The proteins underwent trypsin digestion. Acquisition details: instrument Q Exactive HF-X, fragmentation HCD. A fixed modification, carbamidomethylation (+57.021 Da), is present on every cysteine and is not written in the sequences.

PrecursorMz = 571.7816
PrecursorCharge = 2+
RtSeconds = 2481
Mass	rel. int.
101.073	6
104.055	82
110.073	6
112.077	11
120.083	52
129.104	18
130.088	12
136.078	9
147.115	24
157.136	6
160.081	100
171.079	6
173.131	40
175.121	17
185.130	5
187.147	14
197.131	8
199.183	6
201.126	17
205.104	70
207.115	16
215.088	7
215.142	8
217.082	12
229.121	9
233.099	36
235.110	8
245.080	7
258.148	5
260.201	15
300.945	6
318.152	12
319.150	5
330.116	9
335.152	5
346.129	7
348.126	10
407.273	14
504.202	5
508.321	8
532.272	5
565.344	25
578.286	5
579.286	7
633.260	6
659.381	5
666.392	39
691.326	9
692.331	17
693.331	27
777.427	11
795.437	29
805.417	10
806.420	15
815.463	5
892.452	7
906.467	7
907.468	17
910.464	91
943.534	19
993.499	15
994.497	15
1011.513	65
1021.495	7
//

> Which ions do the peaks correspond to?
y1 +K = 147.115 | y2 +L = 260.201 | y3 +F = 407.273 | y4 +T = 508.321 | y5 +G = 565.344 | y6 +T = 666.392 | y7 +E = 795.437 | y8 +D = 910.464 | y9 +T = 1011.513 | b2 +MT = 233.099 | b3 +D = 348.126 | y1-H2O = 129.104 | y1-NH3 = 130.088 | y7-H2O = 777.427 | y8-H2O = 892.452 | y9-H2O = 993.499 | y9-NH3 = 994.497 | b2-H2O = 215.088 | b3-H2O = 330.116 | a2 = 205.104 | DE internal = 245.080 | TDE internal = 346.129 | immonium M = 104.055 | immonium F = 120.083

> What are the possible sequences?
  MTDETGTFLK: 0.99

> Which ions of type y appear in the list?
y1, y2, y3, y4, y5, y6, y7, y8 and y9.

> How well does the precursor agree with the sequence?
The theoretical value, m/z 571.7735, yields a relative error of +14.1 ppm.

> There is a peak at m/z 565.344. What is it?
The peak at m/z 565.344 is y5: the last 5 residues (GTFLK), charge 1+.

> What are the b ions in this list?
b2 and b3.